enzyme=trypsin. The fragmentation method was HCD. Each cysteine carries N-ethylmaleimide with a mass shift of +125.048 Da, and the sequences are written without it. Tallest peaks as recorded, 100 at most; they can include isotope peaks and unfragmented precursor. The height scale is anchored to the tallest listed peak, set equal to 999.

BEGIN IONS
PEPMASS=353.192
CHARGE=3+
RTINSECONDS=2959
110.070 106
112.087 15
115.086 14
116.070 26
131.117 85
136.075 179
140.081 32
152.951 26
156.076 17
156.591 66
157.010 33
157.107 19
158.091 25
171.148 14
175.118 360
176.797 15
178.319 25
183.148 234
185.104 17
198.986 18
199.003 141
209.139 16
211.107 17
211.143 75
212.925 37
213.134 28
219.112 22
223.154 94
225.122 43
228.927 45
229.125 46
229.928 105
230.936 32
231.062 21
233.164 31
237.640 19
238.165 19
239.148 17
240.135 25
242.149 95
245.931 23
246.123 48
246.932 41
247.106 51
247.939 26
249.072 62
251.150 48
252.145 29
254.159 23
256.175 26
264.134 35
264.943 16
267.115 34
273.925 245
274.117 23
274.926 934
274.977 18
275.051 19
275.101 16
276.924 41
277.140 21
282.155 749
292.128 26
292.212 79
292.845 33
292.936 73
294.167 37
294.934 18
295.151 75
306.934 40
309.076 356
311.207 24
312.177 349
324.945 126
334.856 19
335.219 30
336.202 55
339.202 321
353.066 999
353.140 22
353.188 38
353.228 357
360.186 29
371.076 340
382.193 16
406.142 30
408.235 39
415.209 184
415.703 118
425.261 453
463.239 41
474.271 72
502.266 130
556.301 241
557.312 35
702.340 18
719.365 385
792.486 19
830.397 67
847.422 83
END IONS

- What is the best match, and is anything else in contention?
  {"PLQYMLHR": "confident"}

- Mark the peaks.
  - imm(H), 110.070
- imm(R-NH3), 112.087
- imm(Y), 136.075
- y2²⁺, 156.591
- y1-H2O, 157.107
- y1-NH3, 158.091
- y1, 175.118
- a2, 183.148
- b2, 211.143
- y3²⁺, 213.134
- y2-H2O, 294.167
- y2-NH3, 295.151
- a3, 311.207
- y2, 312.177
- b3, 339.202
- precursor³⁺, 353.188
- y5²⁺, 360.186
- y3-NH3, 408.235
- y6-NH3²⁺, 415.703
- y3, 425.261
- a4, 474.271
- b4, 502.266
- y4, 556.301
- y5-NH3, 702.340
- y5, 719.365
- y6-NH3, 830.397
- y6, 847.422

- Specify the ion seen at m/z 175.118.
  Identity of m/z 175.118: y1 - the last residue (R), charge 1+.

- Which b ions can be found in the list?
  b2, b3 and b4.

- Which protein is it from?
  Elongation factor 3 (Rt10032_c08g3424, A0A511KGA9, Rhodotorula toruloides), residues 787 to 794 (shared; other genes: 2).

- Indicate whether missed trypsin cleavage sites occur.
  No site was missed.